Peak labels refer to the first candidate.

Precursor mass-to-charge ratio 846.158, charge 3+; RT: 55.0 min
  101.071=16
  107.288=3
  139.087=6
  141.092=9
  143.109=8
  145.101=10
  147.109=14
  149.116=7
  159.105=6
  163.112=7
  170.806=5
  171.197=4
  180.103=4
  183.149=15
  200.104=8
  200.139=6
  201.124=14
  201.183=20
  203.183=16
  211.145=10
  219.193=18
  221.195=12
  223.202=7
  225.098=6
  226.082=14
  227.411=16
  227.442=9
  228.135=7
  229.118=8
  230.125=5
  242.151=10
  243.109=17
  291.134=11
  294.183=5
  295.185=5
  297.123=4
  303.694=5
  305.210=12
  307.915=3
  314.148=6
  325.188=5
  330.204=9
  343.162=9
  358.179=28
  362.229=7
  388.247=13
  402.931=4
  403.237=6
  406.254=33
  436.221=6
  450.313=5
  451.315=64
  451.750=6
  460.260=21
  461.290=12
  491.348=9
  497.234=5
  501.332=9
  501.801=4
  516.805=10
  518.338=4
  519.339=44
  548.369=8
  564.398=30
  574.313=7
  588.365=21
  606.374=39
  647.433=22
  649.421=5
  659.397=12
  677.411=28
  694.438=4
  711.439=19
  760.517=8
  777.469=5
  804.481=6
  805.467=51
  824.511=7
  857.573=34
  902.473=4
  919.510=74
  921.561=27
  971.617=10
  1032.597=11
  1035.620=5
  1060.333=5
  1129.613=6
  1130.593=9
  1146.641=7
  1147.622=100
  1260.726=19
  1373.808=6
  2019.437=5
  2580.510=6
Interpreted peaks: {"y1": 451.315, "y2": 564.398, "y3": 711.439, "y4": 824.511, "y5": 921.561, "y5++": 461.290, "y6": 1035.620, "b1": 406.254, "b2": 519.339, "b3": 606.374, "b4": 677.411, "b5": 805.467, "b6": 919.510, "b7": 1032.597, "b8": 1147.622, "b9": 1260.726, "b10": 1373.808, "y3-CH4SO": 647.433, "y4-CH4SO": 760.517, "y5-CH4SO": 857.573, "y6-CH4SO": 971.617, "y7-NH3": 1146.641, "b2-H2O": 501.332, "b3-H2O": 588.365, "b4-H2O": 659.397, "b6-NH3": 902.473, "b8-H2O": 1129.613, "b8-NH3": 1130.593, "a2": 491.348, "a5": 777.469, "internal PL-CO": 183.149, "internal AQ": 200.104, "internal NI-CO": 200.139, "internal IS": 201.124, "internal PL": 211.145, "internal NI": 228.135, "internal ID": 229.118, "internal LQ": 242.151, "internal QN": 243.109, "internal NPL": 325.188, "internal NID": 343.162, "internal PLM(ox)": 358.179, "immonium Q": 101.071, "tag ion": 305.210}
Candidates, best first:
- (itraq8)-TISAQNIDILQNPLM(ox)IK(itraq8) [confident, 99%]
Mods: an iTRAQ 8-plex tag on the N-terminus, oxidation on M15 and an iTRAQ 8-plex tag on K17 | Formula: C98[13C]14H194N28[15N]2O33S | Matched intensity: 69% | Backbone bonds with an ion: 16 of 16 | Neutral mass: 2535.452 Da | Stretches of unproven order: none

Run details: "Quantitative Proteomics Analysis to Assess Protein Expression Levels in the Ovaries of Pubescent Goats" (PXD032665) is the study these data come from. Sample origin: Capra hircus. Conditions of this sample: strain: Anhui white goat; material: ovary; itraq mix: prepubertal and pubertal ovaries. The peptides result from digestion with trypsin. Analysis was carried out on Q Exactive HF.